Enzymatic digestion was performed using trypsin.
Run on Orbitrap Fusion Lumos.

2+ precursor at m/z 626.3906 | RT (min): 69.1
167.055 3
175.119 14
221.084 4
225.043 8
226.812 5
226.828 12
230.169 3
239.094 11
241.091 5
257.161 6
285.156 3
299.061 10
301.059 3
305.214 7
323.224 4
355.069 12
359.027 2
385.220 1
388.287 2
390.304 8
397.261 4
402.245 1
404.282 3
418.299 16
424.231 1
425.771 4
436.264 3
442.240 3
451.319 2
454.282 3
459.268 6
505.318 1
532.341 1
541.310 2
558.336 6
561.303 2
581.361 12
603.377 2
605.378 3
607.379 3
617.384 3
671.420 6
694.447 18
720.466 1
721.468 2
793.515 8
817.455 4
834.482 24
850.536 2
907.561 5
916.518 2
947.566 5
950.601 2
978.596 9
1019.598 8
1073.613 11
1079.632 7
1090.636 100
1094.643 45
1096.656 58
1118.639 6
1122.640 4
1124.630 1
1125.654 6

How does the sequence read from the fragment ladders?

The precursor appears at m/z 626.3906 with charge 2+; its neutral mass is 1250.767 Da.

y ladder (C-terminus first), start = water + proton (19.018):
y1 175.119: +156.101 = R
y ion 402.245: +227.126 = a gap consistent with A + R, or L/I + N, or Q + V
y ion 459.268: +57.023 = G
y ion 558.336: +99.068 = V
y ion 671.420: +113.084 = L/I
y ion 834.482: +163.062 = Y
From the last y ion to the intact peptide (MH+): 417.29 = L/I with the terminal +304.21

b series | from N-terminus | start H+ (1.007):
b1 418.299: +417.292 = L/I with the terminal +304.21
b2 581.361: +163.062 = Y
b3 694.447: +113.086 = L/I
b4 793.515: +99.068 = V
b5 850.536: +57.021 = G
b6 907.561: +57.025 = G
b7 978.596: +71.035 = A
Final b -> MH+ less water: 255.17 = a gap consistent with R + V

The complement of y 175.119 lies 99.07 from b 978.596: V

The matched sequence, [+304.2071]-IYLVGGAVR, has a theoretical mass of 1250.767 Da. The masses do not tell L from I, so that choice is not read from the ladders.

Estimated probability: 99%
What each peak is: y1 = 175.119; y2-NH3 = 257.161; int. VGGA = 285.156; tag ion = 305.214; y4-NH3 = 385.220; a1 = 390.304; y4 = 402.245; b1 = 418.299; y5-NH3 = 442.240; y5 = 459.268; y6-NH3 = 541.310; y6 = 558.336; b2 = 581.361; prec-H2O^2 = 617.384; y7 = 671.420; b3 = 694.447; b4 = 793.515; y8-NH3 = 817.455; y8 = 834.482; b5 = 850.536; b6 = 907.561; a7 = 950.601; b7 = 978.596